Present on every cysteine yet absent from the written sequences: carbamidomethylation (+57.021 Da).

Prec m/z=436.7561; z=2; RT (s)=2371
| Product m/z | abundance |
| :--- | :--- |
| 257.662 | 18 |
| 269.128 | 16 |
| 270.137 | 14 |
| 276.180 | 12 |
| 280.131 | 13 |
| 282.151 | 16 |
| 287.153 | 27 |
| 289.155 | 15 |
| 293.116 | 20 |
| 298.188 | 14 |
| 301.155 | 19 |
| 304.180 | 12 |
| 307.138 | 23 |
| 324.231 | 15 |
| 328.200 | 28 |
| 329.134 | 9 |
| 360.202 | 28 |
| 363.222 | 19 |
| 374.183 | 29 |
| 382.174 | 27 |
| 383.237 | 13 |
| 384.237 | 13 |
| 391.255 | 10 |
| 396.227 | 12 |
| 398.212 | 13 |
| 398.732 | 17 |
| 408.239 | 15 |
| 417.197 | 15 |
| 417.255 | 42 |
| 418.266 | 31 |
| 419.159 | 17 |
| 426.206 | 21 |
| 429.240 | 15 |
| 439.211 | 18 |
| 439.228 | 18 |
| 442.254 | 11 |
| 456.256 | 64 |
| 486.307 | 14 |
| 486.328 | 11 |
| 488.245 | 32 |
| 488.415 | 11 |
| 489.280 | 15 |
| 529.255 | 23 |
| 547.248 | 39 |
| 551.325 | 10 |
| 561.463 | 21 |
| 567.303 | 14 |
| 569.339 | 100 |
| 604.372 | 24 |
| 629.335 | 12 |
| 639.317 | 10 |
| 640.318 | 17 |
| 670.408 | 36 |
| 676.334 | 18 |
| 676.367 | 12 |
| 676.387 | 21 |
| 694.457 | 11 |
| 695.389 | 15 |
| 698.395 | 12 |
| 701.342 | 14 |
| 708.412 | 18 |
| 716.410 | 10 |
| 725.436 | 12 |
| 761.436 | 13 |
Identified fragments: 456.256: y4, 569.339: y5, 725.436: y6, 363.222: y6^2+, 304.180: b2, 417.255: b3, 257.662: b4^2+, 698.395: b6, 439.228: y4-NH3, 551.325: y5-H2O, 708.412: y6-NH3, 287.153: b2-NH3, 276.180: a2
Candidate: FRLPPSR, very high, 98%
Modified residues: none | Explained intensity: 29% | Bonds covered: 5 of 6 | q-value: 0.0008 | Species: Schizosaccharomyces pombe | Precursor neutral mass: 871.498 Da | Residues whose order the peaks leave open: P5-S6

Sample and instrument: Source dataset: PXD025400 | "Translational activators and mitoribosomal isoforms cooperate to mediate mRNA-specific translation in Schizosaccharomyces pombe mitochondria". Sample from Schizosaccharomyces pombe 927. Recorded for this sample: material: mitochondria; extract: anti-cMyc immunoprecipitate. Proteolysis: trypsin. The data come from timsTOF Pro.